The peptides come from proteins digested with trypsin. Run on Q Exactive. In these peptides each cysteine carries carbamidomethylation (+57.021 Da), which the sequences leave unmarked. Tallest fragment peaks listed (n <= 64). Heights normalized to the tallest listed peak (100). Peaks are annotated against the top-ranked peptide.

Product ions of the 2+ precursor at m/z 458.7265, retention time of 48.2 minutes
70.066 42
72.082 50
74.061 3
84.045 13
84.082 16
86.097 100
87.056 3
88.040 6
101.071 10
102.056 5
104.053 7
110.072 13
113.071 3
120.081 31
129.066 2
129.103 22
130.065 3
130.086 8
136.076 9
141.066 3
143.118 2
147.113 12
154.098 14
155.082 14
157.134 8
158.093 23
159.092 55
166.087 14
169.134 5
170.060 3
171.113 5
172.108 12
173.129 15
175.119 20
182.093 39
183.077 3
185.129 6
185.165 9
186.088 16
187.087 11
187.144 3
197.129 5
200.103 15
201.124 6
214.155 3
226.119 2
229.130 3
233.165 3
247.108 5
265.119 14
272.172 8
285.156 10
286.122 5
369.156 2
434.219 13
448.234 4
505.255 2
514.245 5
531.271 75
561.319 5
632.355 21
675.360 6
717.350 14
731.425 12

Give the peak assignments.
Imm-P 70.07, Imm-Q-17 84.05, a1 101.07, Imm-M 104.05, y1-17 158.09, Imm-W 159.09, a2 172.11, y1 175.12, b2-18 182.09, b2-17 183.08, b2 200.10, y2-17 229.13, PGM internal 286.12, b3-17 369.16, y4 434.22, y5-17 514.25, y5 531.27, y6 717.35

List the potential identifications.
QAWPGMAR
Assignment confidence: 0.99
Other contenders: -